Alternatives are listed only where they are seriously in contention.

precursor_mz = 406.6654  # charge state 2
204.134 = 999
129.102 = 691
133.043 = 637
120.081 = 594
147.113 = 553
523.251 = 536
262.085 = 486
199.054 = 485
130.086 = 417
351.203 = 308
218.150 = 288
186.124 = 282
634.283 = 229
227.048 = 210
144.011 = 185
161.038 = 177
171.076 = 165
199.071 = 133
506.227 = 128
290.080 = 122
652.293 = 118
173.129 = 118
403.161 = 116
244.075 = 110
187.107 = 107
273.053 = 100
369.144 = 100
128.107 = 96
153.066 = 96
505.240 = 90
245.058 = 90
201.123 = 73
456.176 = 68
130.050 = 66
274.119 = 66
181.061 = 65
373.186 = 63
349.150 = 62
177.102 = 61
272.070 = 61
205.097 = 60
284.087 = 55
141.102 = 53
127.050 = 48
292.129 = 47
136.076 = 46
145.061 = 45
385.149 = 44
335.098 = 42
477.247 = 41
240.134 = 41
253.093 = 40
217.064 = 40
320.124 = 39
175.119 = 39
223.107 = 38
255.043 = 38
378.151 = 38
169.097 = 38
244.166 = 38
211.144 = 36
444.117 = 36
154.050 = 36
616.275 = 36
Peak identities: 147.11 is y_1 +K, 204.13 is y_2 +G, 351.20 is y_3 +F, 523.25 is y_5 +DG, 652.29 is y_6 +E, 290.08 is b_2 +C(+57.02)E, 129.10 is y_1-H2O, 130.09 is y_1-NH3, 186.12 is y_2-H2O, 187.11 is y_2-NH3, 505.24 is y_5-H2O, 506.23 is y_5-NH3, 634.28 is y_6-H2O, 272.07 is b_2-H2O, 444.12 is b_4-H2O, 133.04 is a_1, 262.09 is a_2, 177.10 is int. GF-CO, 205.10 is int. GF, 320.12 is int. DGF, 120.08 is imm. F
Shortlist:
* C(+57.02)EDGFGK: 0.99
Formula: C33H49N9O13S
Theoretical neutral mass: 811.3171 Da
Error: -1.0 ppm
Bonds covered: 5 of 6
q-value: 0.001
Neutral mass: 811.316 Da

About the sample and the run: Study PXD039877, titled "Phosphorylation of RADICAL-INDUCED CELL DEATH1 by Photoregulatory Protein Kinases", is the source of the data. Source species: Arabidopsis thaliana. The sample: material: recombinant GST-RCD1 protein; treatment: in vitro kinase assay with GST-PPK4; extract: TiO2 phosphopeptide enrichment. Digestion: trypsin. Spectra were recorded on Q Exactive HF using HCD fragmentation.